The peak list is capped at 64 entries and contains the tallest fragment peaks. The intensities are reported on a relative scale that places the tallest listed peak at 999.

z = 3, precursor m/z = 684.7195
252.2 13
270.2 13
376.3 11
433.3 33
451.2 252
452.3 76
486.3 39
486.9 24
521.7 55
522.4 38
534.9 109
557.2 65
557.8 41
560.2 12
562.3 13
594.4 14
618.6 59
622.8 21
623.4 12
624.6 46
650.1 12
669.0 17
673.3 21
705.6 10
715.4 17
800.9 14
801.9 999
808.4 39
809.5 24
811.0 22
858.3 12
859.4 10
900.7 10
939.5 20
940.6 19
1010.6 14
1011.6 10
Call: (+229.16)-GMLGAAQLAAMK(+229.16)PTAY [90%]
Modifications: a TMT 6/10/11-plex tag on the N-terminus and a TMT 6/10/11-plex tag on K12
Share of listed intensity explained: 77%
Order not shown by the fragments: G1-L8, P13-Y16
Peak assignments:
252.2 13 ?
270.2 13 ?
376.3 11 ?
433.3 33 y(4)-H2O+
451.2 252 y(4)+
452.3 76 y(4)+ M+1
486.3 39 b(8)++
486.9 24 ?
521.7 55 b(9)++
522.4 38 ?
534.9 109 b(12)+++
557.2 65 b(10)++
557.8 41 ?
560.2 12 ?
562.3 13 ?
594.4 14 ?
618.6 59 ?
622.8 21 b(11)++
623.4 12 ?
624.6 46 ?
650.1 12 ?
669.0 17 ?
673.3 21 ?
705.6 10 ?
715.4 17 ?
800.9 14 ?
801.9 999 b(12)++
808.4 39 y(5)+
809.5 24 y(5)+ M+1
811.0 22 ?
858.3 12 ?
859.4 10 ?
900.7 10 ?
939.5 20 ?
940.6 19 ?
1010.6 14 ?
1011.6 10 ?

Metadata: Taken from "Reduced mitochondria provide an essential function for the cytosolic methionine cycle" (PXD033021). Taxon: Paratrimastix pyriformis. Sample conditions: material: cells; tmt channels: differential centrifugation subcellular fractions (LOPIT). Proteolysis: trypsin. Note that the data were acquired on Orbitrap Fusion with CID fragmentation. Fragment masses are of low resolution, good to about 0.5 m/z.